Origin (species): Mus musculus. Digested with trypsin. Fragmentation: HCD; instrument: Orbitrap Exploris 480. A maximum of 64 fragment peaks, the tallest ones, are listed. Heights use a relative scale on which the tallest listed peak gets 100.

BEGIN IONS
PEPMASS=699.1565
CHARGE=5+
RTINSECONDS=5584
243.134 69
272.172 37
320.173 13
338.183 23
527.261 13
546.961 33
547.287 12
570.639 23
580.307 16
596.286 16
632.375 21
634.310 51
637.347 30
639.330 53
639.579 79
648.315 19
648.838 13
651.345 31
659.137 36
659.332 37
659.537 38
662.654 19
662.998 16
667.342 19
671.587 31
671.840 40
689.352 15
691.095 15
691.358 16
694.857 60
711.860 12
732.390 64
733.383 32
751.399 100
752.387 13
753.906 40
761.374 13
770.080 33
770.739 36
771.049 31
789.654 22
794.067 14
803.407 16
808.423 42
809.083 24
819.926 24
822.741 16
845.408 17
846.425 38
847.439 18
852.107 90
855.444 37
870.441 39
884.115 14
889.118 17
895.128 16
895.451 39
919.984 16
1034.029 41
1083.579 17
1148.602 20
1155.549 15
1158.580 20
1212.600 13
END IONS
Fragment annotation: 634.310 y(6) | 733.383 y(7) +V | 870.441 y(8) +H | 648.838 y(12)(2+) | 753.906 y(14)(2+) +PL | 659.137 y(29)(5+) | 338.183 b(3) +SLH | 580.307 b(5) +LE | 651.345 b(6) +A | 662.654 b(17)(3+) | 320.173 b(3)-H2O | 659.332 y(29)(5+) isotope | 659.537 y(29)(5+) 2nd isotope
Possible sequences:
- SLHLEASLDKELYYHGEPLNVNVHVTNNSAK | 0.90
PTMs: none; Formula: C154H239N43O50; Calculated mass: 3490.7481 Da; Error: -0.6 ppm; Bond coverage: 9 of 30; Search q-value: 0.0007; From protein: Beta-arrestin-2 (Arrb2, Q91YI4); Organism: Mus musculus